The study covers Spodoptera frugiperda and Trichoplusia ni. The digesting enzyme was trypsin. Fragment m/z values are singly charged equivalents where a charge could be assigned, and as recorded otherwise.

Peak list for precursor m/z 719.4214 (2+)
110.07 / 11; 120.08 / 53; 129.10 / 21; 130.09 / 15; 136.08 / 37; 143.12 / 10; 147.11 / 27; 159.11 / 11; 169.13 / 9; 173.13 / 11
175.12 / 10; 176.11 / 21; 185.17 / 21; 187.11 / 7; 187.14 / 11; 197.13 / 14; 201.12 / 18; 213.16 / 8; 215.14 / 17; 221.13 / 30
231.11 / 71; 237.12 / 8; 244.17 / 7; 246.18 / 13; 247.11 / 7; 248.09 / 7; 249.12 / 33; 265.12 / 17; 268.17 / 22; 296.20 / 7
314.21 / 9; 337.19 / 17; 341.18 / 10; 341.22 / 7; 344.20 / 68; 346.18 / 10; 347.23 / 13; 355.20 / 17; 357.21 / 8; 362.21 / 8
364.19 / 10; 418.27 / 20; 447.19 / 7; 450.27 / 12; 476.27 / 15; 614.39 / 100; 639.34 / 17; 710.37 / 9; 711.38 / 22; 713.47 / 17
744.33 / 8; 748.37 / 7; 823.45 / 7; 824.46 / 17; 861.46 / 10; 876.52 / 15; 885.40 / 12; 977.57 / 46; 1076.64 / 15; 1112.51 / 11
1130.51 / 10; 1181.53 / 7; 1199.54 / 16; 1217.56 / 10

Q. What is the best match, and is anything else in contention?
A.
1) FTLVTYVPVASIK, very strong, 99%

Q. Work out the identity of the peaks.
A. imm F (120.08) | y1-18 (129.10) | y1-17 (130.09) | imm Y (136.08) | y1 (147.11) | internal VP-28 (169.13) | internal VT-28 (173.13) | internal LV-28 (185.17) | internal TL-28 (187.14) | internal VP (197.13) | internal VT (201.12) | internal LV (213.16) | internal TL (215.14) | a2 (221.13) | b2-18 (231.11) | internal TY-28 (237.12) | internal TY-18 (247.11) | b2 (249.12) | internal TY (265.12) | internal PVA (268.17) | internal VPV (296.20) | internal TLV (314.21) | b3-18 (344.20) | internal VTY-18 (346.18) | y3 (347.23) | internal PVAS (355.20) | b3 (362.21) | internal VTY (364.19) | y4 (418.27) | y6 (614.39) | b7 (824.46) | y8 (876.52) | y9 (977.57) | y10 (1076.64)